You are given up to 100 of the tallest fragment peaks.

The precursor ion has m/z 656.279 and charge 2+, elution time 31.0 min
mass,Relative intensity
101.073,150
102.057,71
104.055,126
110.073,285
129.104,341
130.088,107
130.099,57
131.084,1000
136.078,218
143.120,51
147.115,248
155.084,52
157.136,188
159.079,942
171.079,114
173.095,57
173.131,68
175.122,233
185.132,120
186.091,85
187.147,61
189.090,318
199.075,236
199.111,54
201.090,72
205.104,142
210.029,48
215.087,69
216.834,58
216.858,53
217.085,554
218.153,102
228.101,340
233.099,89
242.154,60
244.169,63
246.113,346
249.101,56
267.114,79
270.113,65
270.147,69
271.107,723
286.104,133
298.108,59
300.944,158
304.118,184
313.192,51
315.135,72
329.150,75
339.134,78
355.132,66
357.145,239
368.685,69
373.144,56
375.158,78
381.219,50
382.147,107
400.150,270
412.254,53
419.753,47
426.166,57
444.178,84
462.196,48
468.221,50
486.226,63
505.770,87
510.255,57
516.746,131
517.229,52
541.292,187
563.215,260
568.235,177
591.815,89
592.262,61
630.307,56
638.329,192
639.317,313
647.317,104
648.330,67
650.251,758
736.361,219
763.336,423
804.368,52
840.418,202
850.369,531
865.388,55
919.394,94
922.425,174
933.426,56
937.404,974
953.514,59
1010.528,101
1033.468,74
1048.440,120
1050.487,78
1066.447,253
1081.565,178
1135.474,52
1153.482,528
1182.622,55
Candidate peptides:
1. SASESSLSYEHD	almost certain, 99%
Mods: none; Calculated monoisotopic mass: 1310.5263 Da; Matched intensity: 59%; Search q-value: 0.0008; Observed mass: 1310.543 Da; Specificity: one end was not made by the enzyme
What each peak is:
- 102.057: imm. E
- 110.073: imm. H
- 131.084: a2+
- 136.078: imm. Y
- 159.079: b2+
- 189.090: internal SE-CO
- 199.075: internal SE-H2O
- 217.085: internal SE
- 228.101: b3-H2O+
- 246.113: b3+
- 249.101: internal EH-H2O
- 267.114: internal EH
- 271.107: y2+
- 304.118: internal SES
- 357.145: b4-H2O+
- 375.158: b4+
- 400.150: y3+
- 444.178: b5-H2O+
- 563.215: y4+
- 568.235: y10-H2O++
- 650.251: y5+
- 763.336: y6+
- 850.369: y7+
- 919.394: y8-H2O+
- 937.404: y8+
- 1048.440: y9-H2O+
- 1066.447: y9+
- 1135.474: y10-H2O+
- 1153.482: y10+

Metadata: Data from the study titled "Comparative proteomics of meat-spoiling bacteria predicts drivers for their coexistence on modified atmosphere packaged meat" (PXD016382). Recorded for this sample: material: bacterial cells; medium: meat simulation medium; time: exponential growth phase. Peptides were produced with trypsin as the protease. Fragmentation by HCD; spectra measured on Q Exactive HF-X.